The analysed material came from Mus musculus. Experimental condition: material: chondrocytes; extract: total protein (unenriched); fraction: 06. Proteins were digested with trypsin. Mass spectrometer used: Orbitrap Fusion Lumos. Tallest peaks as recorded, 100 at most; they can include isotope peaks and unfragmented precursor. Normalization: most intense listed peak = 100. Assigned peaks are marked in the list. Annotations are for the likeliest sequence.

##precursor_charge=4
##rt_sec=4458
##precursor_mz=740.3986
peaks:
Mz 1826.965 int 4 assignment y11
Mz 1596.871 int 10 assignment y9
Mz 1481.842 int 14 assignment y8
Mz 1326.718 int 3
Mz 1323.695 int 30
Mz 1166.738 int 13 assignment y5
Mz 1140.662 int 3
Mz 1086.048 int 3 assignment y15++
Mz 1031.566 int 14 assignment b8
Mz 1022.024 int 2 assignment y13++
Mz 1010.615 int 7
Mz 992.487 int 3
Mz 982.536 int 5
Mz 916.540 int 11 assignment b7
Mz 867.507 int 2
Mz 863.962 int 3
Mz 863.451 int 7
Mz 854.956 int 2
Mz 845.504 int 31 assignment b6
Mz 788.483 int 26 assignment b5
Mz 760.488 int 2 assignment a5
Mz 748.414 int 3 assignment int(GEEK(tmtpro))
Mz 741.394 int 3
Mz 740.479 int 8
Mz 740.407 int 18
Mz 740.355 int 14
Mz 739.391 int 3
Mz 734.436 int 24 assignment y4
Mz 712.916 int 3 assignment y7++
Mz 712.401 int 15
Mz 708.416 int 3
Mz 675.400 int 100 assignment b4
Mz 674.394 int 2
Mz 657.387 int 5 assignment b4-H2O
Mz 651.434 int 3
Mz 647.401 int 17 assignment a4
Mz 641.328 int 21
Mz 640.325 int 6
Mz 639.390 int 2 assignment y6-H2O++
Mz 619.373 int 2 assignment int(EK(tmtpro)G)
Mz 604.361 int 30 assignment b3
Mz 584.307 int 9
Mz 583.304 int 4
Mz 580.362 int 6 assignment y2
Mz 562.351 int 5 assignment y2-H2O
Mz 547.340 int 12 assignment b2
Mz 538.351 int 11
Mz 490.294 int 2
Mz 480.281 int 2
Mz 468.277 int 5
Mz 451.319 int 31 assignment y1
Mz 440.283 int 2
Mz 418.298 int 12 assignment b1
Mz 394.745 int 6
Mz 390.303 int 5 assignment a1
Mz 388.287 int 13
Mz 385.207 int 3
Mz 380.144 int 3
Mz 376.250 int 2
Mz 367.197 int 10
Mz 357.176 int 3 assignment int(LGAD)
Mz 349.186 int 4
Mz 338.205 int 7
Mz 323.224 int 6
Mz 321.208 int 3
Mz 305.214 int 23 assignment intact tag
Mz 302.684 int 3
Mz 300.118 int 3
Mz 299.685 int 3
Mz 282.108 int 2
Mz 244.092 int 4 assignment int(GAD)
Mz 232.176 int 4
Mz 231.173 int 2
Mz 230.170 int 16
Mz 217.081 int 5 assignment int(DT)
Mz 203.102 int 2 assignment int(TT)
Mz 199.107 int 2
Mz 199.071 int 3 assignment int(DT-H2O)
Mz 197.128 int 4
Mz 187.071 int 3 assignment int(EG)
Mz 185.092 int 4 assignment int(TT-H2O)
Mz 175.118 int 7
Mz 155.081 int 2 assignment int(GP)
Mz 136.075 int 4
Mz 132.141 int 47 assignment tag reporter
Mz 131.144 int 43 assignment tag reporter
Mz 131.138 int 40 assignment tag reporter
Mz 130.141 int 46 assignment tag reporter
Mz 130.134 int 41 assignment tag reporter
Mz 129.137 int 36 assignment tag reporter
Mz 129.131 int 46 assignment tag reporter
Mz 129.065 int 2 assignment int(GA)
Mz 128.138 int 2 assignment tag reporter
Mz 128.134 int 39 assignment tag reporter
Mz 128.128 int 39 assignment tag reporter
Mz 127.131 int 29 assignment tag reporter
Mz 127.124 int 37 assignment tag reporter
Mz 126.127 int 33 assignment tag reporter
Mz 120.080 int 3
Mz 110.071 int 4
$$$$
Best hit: (tmtpro)-LEGALGADTTEDGEEK(tmtpro)GPEK(tmtpro)
Confidence in the match: 99%
Modifications: a TMTpro tag on the N-terminus, a TMTpro tag on K16 and a TMTpro tag on K20
Theoretical neutral mass: 2957.5651 Da
Share of listed intensity explained: 75%
Cleavages seen: 16 of 19
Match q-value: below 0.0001
From protein: Myoferlin (Myof, Q69ZN7)
Protein's organism: Mus musculus
Residues the ladder does not order: T10-E11, G17-P18